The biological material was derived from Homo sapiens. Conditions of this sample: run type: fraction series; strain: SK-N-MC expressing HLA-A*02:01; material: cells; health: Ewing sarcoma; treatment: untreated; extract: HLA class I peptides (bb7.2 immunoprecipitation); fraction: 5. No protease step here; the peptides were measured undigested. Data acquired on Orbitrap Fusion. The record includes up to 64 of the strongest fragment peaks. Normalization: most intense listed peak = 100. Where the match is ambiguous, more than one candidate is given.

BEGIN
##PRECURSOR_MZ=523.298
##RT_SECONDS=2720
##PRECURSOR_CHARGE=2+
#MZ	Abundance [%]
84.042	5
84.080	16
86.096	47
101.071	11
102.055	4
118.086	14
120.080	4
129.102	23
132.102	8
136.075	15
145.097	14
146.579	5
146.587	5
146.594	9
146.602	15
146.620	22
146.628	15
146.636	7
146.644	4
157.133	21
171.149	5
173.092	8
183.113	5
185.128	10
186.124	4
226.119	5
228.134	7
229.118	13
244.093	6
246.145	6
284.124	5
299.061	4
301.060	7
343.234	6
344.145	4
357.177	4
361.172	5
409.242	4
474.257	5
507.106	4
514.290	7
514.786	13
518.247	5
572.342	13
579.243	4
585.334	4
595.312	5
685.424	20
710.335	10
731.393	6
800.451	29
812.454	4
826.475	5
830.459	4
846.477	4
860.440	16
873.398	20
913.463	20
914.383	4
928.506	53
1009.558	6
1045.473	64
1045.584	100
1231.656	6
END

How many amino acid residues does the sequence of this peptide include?
Length: 9 residues.

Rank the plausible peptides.
1) KITTQLDQV	secure, 99%

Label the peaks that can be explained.
84.080 [immonium K-NH3] | 86.096 [immonium L/I] | 101.071 [immonium Q] | 118.086 [y1] | 228.134 [y2-H2O] | 229.118 [y2-NH3] | 246.145 [y2] | 343.234 [b3] | 344.145 [y3-NH3] | 357.177 [int(QLD)] | 361.172 [y3] | 474.257 [y4] | 514.290 [parent-H2O(2+)] | 514.786 [parent-NH3(2+)] | 572.342 [b5] | 685.424 [b6] | 800.451 [b7] | 928.506 [b8] | 1045.584 [parent]

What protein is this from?
Early endosome antigen 1 (EEA1, Q15075), residues 685 to 693.

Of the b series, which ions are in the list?
b3, b5, b6, b7 and b8.

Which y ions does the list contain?
y1, y2, y3 and y4.